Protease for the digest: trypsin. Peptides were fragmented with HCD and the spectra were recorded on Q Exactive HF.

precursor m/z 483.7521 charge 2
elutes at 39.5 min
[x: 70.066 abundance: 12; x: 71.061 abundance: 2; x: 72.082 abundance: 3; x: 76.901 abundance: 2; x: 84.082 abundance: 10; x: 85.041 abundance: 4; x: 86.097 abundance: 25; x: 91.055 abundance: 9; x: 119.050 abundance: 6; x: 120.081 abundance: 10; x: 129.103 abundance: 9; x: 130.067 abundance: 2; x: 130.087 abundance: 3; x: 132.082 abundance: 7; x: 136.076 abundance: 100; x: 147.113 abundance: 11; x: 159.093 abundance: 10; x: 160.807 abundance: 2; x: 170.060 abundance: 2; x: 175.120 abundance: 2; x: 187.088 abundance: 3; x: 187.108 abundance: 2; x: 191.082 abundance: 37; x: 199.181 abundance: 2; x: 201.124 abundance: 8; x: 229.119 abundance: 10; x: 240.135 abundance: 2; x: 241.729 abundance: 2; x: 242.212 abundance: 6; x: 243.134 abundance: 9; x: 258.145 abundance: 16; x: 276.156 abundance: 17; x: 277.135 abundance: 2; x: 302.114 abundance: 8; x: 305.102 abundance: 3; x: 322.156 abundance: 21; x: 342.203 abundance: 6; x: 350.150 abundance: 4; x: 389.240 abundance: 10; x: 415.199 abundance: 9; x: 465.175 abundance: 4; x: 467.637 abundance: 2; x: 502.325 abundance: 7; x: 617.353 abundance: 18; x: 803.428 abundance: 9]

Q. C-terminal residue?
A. Lysine, i.e. K.

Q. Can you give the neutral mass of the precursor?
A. 965.490 Da = 2 × (m/z − 1.00728).

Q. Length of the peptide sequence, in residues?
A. It has 7 residues.

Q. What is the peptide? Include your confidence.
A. YWDIIEK, 99%

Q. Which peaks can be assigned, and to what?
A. 136.076 immonium Y; 86.097 immonium L/I; 322.156 a2; 617.353 y5; 276.156 y2; 258.145 y2-H2O; 147.113 y1; 84.082 immonium K-NH3; 159.093 immonium W; 389.240 y3; 229.119 int DI; 803.428 y6; 243.134 int IE; 415.199 int WDI; 129.103 y1-H2O; 302.114 int WD; 201.124 int DI-CO; 502.325 y4; 342.203 int DII; 465.175 b3; 350.150 b2; 130.087 y1-NH3